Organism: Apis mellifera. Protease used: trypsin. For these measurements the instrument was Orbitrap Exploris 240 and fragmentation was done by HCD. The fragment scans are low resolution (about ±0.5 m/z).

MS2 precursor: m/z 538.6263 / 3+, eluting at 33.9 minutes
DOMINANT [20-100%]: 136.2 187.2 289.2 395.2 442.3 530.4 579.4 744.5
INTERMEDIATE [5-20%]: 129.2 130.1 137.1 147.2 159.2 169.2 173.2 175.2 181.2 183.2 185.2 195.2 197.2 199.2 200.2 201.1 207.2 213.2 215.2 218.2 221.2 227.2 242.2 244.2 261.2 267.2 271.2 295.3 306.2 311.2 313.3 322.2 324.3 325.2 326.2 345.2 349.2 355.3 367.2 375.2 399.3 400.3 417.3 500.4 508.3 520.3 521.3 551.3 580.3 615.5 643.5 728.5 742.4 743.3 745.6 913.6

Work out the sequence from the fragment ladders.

The neutral mass of the precursor (m/z 538.6263, 3+) is 1612.857 Da.

y-ion ladder, read starting at the C-terminus, from H2O plus a proton (19.018):
y1 147.2: +128.2 = K/Q
y2 218.2: +71.0 = A
y3 289.2: +71.0 = A
y4 417.3: +128.1 = K/Q
y5 530.4: +113.1 = L/I
y6 643.5: +113.1 = L/I
y7 744.5: +101.0 = T
Remainder from the last y ion to MH+: 869.4 = residues not identified by this step

Reading from the N-terminal end, the b series starts at a proton (1.007):
b? 187.2: +186.2 = possibly W, or A + D, or E + G, or S + V (order not shown)
b? 324.3: +137.1 = H
b? 395.2: +70.9 = A
b? 508.3: +113.1 = L/I
b? 579.4: +71.1 = A
b? 742.4: +163.0 = Y

b 742.4 plus y 744.5 differs from the neutral mass plus two protons by 128.0 = K/Q

Reading, N- to C-terminus: [186.2 Da]HALAY(K/Q)TLL(K/Q)AA(K/Q) (unresolved stretches are given as masses). Read L as L or I.

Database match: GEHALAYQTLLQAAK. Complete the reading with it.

- GE: calculated 186.064, observed 186.2
Calculated mass 1612.857 Da; observed 1612.857 Da.

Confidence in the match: very high
Fragment assignments: 129.2 = y1-H2O; 136.2 = Imm-Y; 147.2 = y1; 159.2 = a2; 187.2 = b2; 200.2 = y2-H2O; 218.2 = y2; 271.2 = y3-H2O; 289.2 = y3; 306.2 = b3-H2O; 322.2 = y6^2+; 324.3 = b3; 367.2 = a4; 395.2 = b4; 399.3 = y4-H2O; 400.3 = y4-NH3; 417.3 = y4; 508.3 = b5; 530.4 = y5; 551.3 = a6; 579.4 = b6; 580.3 = b6 isotope; 643.5 = y6; 742.4 = b7; 743.3 = b7 isotope; 744.5 = y7; 745.6 = y7 isotope